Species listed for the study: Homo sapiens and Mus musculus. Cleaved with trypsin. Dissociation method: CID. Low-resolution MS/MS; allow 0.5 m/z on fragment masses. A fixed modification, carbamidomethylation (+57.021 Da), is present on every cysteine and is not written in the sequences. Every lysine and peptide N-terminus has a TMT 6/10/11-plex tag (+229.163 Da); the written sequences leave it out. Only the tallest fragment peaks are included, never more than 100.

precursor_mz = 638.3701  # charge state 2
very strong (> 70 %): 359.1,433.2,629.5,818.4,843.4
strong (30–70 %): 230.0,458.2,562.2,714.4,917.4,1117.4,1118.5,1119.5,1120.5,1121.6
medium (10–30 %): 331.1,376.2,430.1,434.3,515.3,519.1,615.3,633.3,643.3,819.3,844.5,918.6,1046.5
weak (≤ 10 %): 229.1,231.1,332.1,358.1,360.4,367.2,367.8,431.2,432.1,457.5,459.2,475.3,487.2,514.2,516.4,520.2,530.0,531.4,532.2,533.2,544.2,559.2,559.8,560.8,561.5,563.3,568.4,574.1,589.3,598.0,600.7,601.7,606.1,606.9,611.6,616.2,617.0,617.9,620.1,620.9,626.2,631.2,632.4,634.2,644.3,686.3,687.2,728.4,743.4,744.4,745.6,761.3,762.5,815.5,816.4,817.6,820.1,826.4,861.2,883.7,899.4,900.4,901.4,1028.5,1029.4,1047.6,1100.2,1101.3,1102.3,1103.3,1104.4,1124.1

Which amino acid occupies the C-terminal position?
K, lysine.

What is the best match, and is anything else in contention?
EVGQAEGK [0.99]

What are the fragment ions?
629.5 is precursor-H2O^2, 433.2 is y2, 818.4 is y6, 359.1 is b1, 843.4 is b6, 917.4 is y7, 458.2 is b2, 562.2 is y3, 714.4 is b5, 633.3 is y4, 331.1 is a1, 515.3 is b3, 819.3 is y6 M+1, 643.3 is b4, 434.3 is y2 M+1, 376.2 is y1, 430.1 is a2, 615.3 is y4-H2O or a4, 844.5 is b6 M+1, 900.4 is b7 or y7-NH3, 761.3 is y5, 744.4 is y5-NH3, 644.3 is b4 M+1, 743.4 is y5-H2O, 544.2 is y3-H2O, 563.3 is y3 M+1, 516.4 is b3 M+1, 686.3 is a5, 626.2 is b4-NH3, 358.1 is y1-H2O, 762.5 is y5 M+1, 634.2 is y4 M+1

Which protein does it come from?
Endoplasmic reticulum membrane adapter protein XK (XK, P51811, Homo sapiens), residues 121 to 128 (shared; other genes: 1).

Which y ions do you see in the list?
y1, y2, y3, y4, y5, y6 and y7.

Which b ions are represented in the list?
b1, b2, b3, b4, b5 and b6.